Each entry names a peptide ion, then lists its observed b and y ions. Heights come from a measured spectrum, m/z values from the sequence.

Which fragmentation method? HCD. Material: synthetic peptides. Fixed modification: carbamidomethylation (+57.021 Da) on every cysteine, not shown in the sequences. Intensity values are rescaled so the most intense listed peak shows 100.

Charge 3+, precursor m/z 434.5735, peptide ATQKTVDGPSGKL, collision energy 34
<pre>
x=404.2504 y=100 = y(4)+
x=558.3246 y=99 = y(6)+
x=251.1552 y=90 = y(5)++
x=173.0921 y=63 = b(2)+
x=501.3031 y=62 = y(5)+
x=673.3515 y=58 = y(7)+
x=317.2183 y=51 = y(3)+
x=260.1969 y=46 = y(2)+
x=873.4677 y=32 = y(9)+
x=530.2933 y=26 = b(5)+
x=132.1019 y=21 = y(1)+
x=772.4199 y=15 = y(8)+
x=279.6659 y=11 = y(6)++
x=1001.5626 y=10 = y(10)+
x=629.3617 y=7 = b(6)+
x=337.1794 y=7 = y(7)++
x=301.1506 y=6 = b(3)+
x=801.4101 y=4 = b(8)+
x=615.8381 y=4 = y(12)++
x=744.3887 y=4 = b(7)+
x=565.3142 y=2 = y(11)++
x=585.8093 y=2 = b(12)++
</pre>

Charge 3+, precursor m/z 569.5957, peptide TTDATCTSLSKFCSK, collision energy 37
<pre>
x=756.3709 y=100 = y(6)+
x=956.4870 y=92 = y(8)+
x=541.2439 y=81 = y(4)+
x=1057.5347 y=66 = y(9)+
x=394.1755 y=63 = y(3)+
x=147.1128 y=55 = y(1)+
x=609.2863 y=51 = y(10)++
x=869.4550 y=44 = y(7)+
x=234.1448 y=42 = y(2)+
x=752.8422 y=41 = y(13)++
x=669.3389 y=38 = y(5)+
x=659.8101 y=36 = y(11)++
x=203.1026 y=22 = b(2)+
x=695.3287 y=15 = y(12)++
</pre>

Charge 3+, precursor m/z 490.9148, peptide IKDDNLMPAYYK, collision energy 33
<pre>
x=641.3293 y=100 = y(5)+
x=699.3672 y=39 = b(6)+
x=321.1683 y=29 = y(5)++
x=586.2831 y=25 = b(5)+
x=310.1761 y=22 = y(2)+
x=473.2395 y=21 = y(3)+
x=544.2766 y=14 = y(4)+
x=147.1128 y=10 = y(1)+
x=772.3698 y=6 = y(6)+
x=472.2402 y=3 = b(4)+
x=242.1863 y=2 = b(2)+
x=357.2133 y=2 = b(3)+
x=293.6452 y=1 = b(5)++
x=350.1872 y=1 = b(6)++
x=830.4077 y=1 = b(7)+
x=679.3265 y=1 = y(11)++
x=386.6885 y=1 = y(6)++
</pre>

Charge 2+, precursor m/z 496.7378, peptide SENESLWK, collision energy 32
<pre>
x=776.3937 y=100 = y(6)+
x=333.1921 y=65 = y(2)+
x=217.0819 y=61 = b(2)+
x=533.3082 y=36 = y(4)+
x=147.1128 y=25 = y(1)+
x=662.3508 y=22 = y(5)+
x=446.2762 y=15 = y(3)+
x=331.1248 y=14 = b(3)+
x=905.4363 y=6 = y(7)+
x=460.1674 y=3 = b(4)+
x=547.1995 y=1 = b(5)+
x=388.7005 y=1 = y(6)++
x=846.3629 y=1 = b(7)+
x=660.2835 y=1 = b(6)+
</pre>

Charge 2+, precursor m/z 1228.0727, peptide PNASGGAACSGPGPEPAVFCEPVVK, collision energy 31
<pre>
x=442.3024 y=100 = y(4)+
x=1145.6023 y=61 = y(10)+
x=878.4440 y=53 = y(7)+
x=1525.7720 y=38 = y(14)+
x=283.1401 y=31 = b(3)+
x=1310.5430 y=26 = b(15)+
x=246.1812 y=26 = y(2)+
x=1582.7933 y=25 = y(15)+
x=731.3756 y=24 = y(6)+
x=626.2892 y=24 = b(8)+
x=212.1030 y=22 = b(2)+
x=1371.6978 y=20 = y(12)+
x=555.2521 y=20 = b(7)+
x=930.3734 y=18 = b(11)+
x=370.1721 y=18 = b(4)+
x=977.5125 y=17 = y(8)+
x=1084.4476 y=15 = b(13)+
x=1669.8254 y=15 = y(16)+
x=786.3199 y=14 = b(9)+
x=571.3450 y=13 = y(5)+
x=873.3519 y=13 = b(10)+
x=1577.7013 y=11 = b(18)+
x=1829.8561 y=9 = y(17)+
x=763.3896 y=9 = y(14)++
x=1428.7191 y=8 = y(13)+
x=147.1128 y=8 = y(1)+
x=484.2150 y=6 = b(6)+
x=1478.6328 y=6 = b(17)+
x=427.1936 y=5 = b(5)+
x=1900.8932 y=5 = y(18)+
x=1043.4902 y=5 = y(21)++
x=345.2496 y=3 = y(3)+
x=791.9003 y=3 = y(15)++
x=1048.5496 y=3 = y(9)+
x=1724.7697 y=2 = b(19)+
x=1087.0062 y=2 = y(22)++
</pre>

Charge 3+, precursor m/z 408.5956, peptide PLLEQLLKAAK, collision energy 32
<pre>
x=530.3661 y=100 = y(5)+
x=289.1870 y=99 = y(3)+
x=211.1441 y=94 = b(2)+
x=417.2820 y=94 = y(4)+
x=147.1128 y=66 = y(1)+
x=900.5513 y=66 = y(8)+
x=643.4501 y=65 = y(6)+
x=771.5087 y=55 = y(7)+
x=507.3213 y=49 = y(9)++
x=453.2708 y=49 = b(4)+
x=581.3293 y=47 = b(5)+
x=218.1499 y=47 = y(2)+
x=324.2282 y=42 = b(3)+
x=450.7793 y=28 = y(8)++
x=563.8633 y=24 = y(10)++
x=694.4134 y=20 = b(6)+
x=386.2580 y=11 = y(7)++
x=1013.6354 y=10 = y(9)+
x=265.6867 y=6 = y(5)++
x=807.4974 y=6 = b(7)+
x=503.8184 y=5 = b(9)++
x=322.2287 y=4 = y(6)++
x=209.1446 y=3 = y(4)++
x=145.0972 y=1 = y(3)++
</pre>

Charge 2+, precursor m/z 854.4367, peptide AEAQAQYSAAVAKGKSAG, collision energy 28
<pre>
x=946.5316 y=100 = y(11)+
x=1109.5950 y=95 = y(12)+
x=618.3569 y=71 = y(7)+
x=1308.6907 y=62 = y(14)+
x=201.0870 y=59 = b(2)+
x=754.3968 y=57 = y(16)++
x=419.2249 y=55 = y(5)+
x=400.1827 y=50 = b(4)+
x=471.2198 y=49 = b(5)+
x=1237.6536 y=49 = y(13)+
x=547.3198 y=45 = y(6)+
x=788.4625 y=44 = y(9)+
x=272.1241 y=39 = b(3)+
x=859.4996 y=34 = y(10)+
x=762.3417 y=31 = b(7)+
x=599.2784 y=28 = b(6)+
x=717.4254 y=28 = y(8)+
x=781.4021 y=21 = b(16)++
x=654.8489 y=18 = y(14)++
x=718.8782 y=17 = y(15)++
x=816.9207 y=16 = b(17)++
x=991.4479 y=14 = b(10)+
x=1090.5164 y=12 = b(11)+
x=920.4108 y=11 = b(9)+
x=737.8860 y=11 = b(15)++
x=362.2034 y=11 = y(4)+
x=849.3737 y=9 = b(8)+
x=818.9181 y=6 = y(17)++
x=1436.7493 y=6 = y(15)+
x=1507.7864 y=4 = y(16)+
x=234.1084 y=4 = y(3)+
</pre>

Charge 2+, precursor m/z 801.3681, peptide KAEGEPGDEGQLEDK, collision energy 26
<pre>
x=1087.4902 y=100 = y(10)+
x=515.2460 y=70 = b(5)+
x=818.3890 y=25 = y(7)+
x=262.1397 y=25 = y(2)+
x=784.3472 y=23 = b(8)+
x=1340.5964 y=19 = b(13)+
x=1273.5543 y=16 = y(12)+
x=1473.6340 y=16 = y(14)+
x=329.1819 y=13 = b(3)+
x=1402.5968 y=13 = y(13)+
x=1455.6234 y=13 = b(14)+
x=147.1128 y=11 = y(1)+
x=689.3464 y=11 = y(6)+
x=1098.4698 y=11 = b(11)+
x=391.1823 y=10 = y(3)+
x=504.2664 y=10 = y(4)+
x=913.3898 y=8 = b(9)+
x=1211.5538 y=7 = b(12)+
x=200.1394 y=7 = b(2)+
x=737.3206 y=7 = y(14)++
x=544.2487 y=6 = y(10)++
x=386.2034 y=4 = b(4)+
x=1216.5328 y=4 = y(11)+
x=990.4374 y=3 = y(9)+
x=933.4160 y=3 = y(8)+
x=612.2988 y=2 = b(6)+
x=701.8021 y=2 = y(13)++
x=669.3203 y=2 = b(7)+
x=549.7385 y=2 = b(11)++
x=728.3154 y=2 = b(14)++
x=970.4113 y=2 = b(10)+
x=606.2806 y=2 = b(12)++
x=632.3250 y=2 = y(5)+
x=670.8019 y=1 = b(13)++
</pre>

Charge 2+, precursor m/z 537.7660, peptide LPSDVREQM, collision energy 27
<pre>
x=481.2240 y=100 = y(8)++
x=864.3880 y=31 = y(7)+
x=961.4407 y=18 = y(8)+
x=662.3290 y=7 = y(5)+
x=211.1441 y=7 = b(2)+
x=777.3560 y=6 = y(6)+
x=463.2405 y=3 = b(8)++
x=150.0583 y=2 = y(1)+
x=563.2606 y=2 = y(4)+
x=925.4738 y=2 = b(8)+
x=413.2031 y=1 = b(4)+
x=432.6976 y=1 = y(7)++
x=797.4152 y=1 = b(7)+
x=298.1761 y=1 = b(3)+
</pre>

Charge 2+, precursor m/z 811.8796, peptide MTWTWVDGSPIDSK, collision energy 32
<pre>
x=559.3086 y=100 = y(5)+
x=818.3890 y=95 = y(8)+
x=917.4575 y=90 = y(9)+
x=1103.5367 y=77 = y(10)+
x=703.3621 y=74 = y(7)+
x=1204.5845 y=49 = y(11)+
x=349.1718 y=32 = y(3)+
x=234.1448 y=32 = y(2)+
x=233.0954 y=24 = b(2)+
x=520.2224 y=18 = b(4)+
x=646.3406 y=15 = y(6)+
x=419.1747 y=15 = b(3)+
x=147.1128 y=10 = y(1)+
x=1390.6637 y=9 = y(12)+
</pre>

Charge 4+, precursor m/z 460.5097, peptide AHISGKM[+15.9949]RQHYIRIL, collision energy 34
<pre>
x=209.1033 y=100 = b(2)+
x=514.3712 y=55 = y(4)+
x=677.4344 y=37 = y(5)+
x=506.6172 y=35 = y(12)+++
x=759.4221 y=24 = y(12)++
x=401.2871 y=23 = y(3)+
x=544.3118 y=23 = y(13)+++
x=322.1874 y=14 = b(3)+
x=715.9061 y=9 = y(11)++
x=623.3479 y=8 = y(9)++
x=549.8302 y=7 = y(8)++
x=339.2209 y=6 = y(5)++
x=589.9982 y=6 = y(14)+++
x=477.6065 y=5 = y(11)+++
x=407.7503 y=5 = y(6)++
x=132.1019 y=5 = y(1)+
x=532.2843 y=3 = b(13)+++
x=814.4934 y=3 = y(6)+
x=581.7985 y=3 = b(10)++
x=409.2194 y=2 = b(4)+
x=458.5993 y=2 = y(10)+++
x=687.3954 y=2 = y(10)++
x=466.2408 y=2 = b(5)+
x=942.5519 y=2 = y(7)+
x=442.5559 y=2 = b(11)+++
x=245.1860 y=1 = y(2)+
x=415.9010 y=1 = y(9)+++
x=449.2398 y=1 = b(8)++
</pre>

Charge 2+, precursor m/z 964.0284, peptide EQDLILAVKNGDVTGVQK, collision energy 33
<pre>
x=1328.7533 y=100 = y(13)+
x=1045.5636 y=99 = y(10)+
x=1215.6692 y=95 = y(12)+
x=486.2195 y=94 = b(4)+
x=373.1354 y=74 = b(3)+
x=917.4687 y=70 = y(9)+
x=1144.6321 y=67 = y(11)+
x=532.3090 y=50 = y(5)+
x=599.3035 y=47 = b(5)+
x=431.2613 y=45 = y(4)+
x=803.4258 y=40 = y(8)+
x=631.3774 y=39 = y(6)+
x=275.1714 y=34 = y(2)+
x=258.1085 y=29 = b(2)+
x=1441.8373 y=22 = y(14)+
x=1296.6794 y=21 = b(12)+
x=783.4247 y=11 = b(7)+
x=147.1128 y=11 = y(1)+
x=777.9643 y=11 = y(15)++
x=712.3876 y=11 = b(6)+
x=721.4223 y=11 = y(14)++
x=374.2398 y=9 = y(3)+
x=459.2380 y=8 = y(9)++
x=664.8802 y=7 = y(13)++
</pre>

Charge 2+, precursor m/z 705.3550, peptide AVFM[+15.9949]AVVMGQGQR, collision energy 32
<pre>
x=775.3879 y=100 = y(7)+
x=676.3195 y=69 = y(6)+
x=545.2791 y=59 = y(5)+
x=945.4935 y=57 = y(9)+
x=874.4564 y=45 = y(8)+
x=175.1190 y=42 = y(1)+
x=465.2166 y=29 = b(4)+
x=171.1128 y=28 = b(2)+
x=318.1812 y=23 = b(3)+
x=536.2537 y=21 = b(5)+
x=360.1990 y=10 = y(3)+
x=635.3221 y=9 = b(6)+
x=1092.5288 y=9 = y(10)+
x=488.2576 y=9 = y(4)+
x=473.2504 y=8 = y(9)++
x=303.1775 y=7 = y(2)+
</pre>

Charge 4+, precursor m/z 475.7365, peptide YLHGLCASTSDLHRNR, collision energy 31
<pre>
x=543.2759 y=100 = y(9)++
x=578.7945 y=59 = y(10)++
x=499.7599 y=58 = y(8)++
x=348.2066 y=44 = y(5)++
x=449.2361 y=38 = y(7)++
x=744.3497 y=20 = b(6)+
x=584.3191 y=19 = b(5)+
x=471.2350 y=14 = b(4)+
x=658.8098 y=10 = y(11)++
x=743.8626 y=9 = y(13)++
x=414.2136 y=9 = b(3)+
x=541.9305 y=8 = y(14)+++
x=175.1190 y=7 = y(1)+
x=405.7201 y=7 = y(6)++
x=815.3868 y=7 = b(7)+
x=372.6785 y=6 = b(6)++
x=289.1619 y=3 = y(2)+
x=659.8085 y=2 = b(12)++
x=277.1547 y=2 = b(2)+
x=579.6252 y=2 = y(15)+++
x=408.1971 y=1 = b(7)++
x=292.6632 y=1 = b(5)++
</pre>